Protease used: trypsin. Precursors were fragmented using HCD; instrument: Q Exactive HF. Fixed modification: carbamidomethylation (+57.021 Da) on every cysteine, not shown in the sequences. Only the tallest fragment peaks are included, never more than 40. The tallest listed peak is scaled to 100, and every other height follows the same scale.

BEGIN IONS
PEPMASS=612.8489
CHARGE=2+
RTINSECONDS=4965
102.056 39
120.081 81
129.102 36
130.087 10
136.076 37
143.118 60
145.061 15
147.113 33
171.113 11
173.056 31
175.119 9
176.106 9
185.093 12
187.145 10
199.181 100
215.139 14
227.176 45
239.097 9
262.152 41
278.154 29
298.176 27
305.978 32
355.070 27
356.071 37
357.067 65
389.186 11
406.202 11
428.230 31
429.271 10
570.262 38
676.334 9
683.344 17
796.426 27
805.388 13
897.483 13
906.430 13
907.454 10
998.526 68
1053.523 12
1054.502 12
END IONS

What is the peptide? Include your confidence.
1) ILTTLLYEMK: 0.99

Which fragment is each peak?
a2 = 199.181, y8 = 998.526, b2 = 227.176, imm(E) = 102.056, y4 = 570.262, imm(Y) = 136.076, y1-18 = 129.102, y1 = 147.113, y2 = 278.154, y6 = 796.426, y5 = 683.344, y7 = 897.483, y3-18 = 389.186, y1-17 = 130.087, b4 = 429.271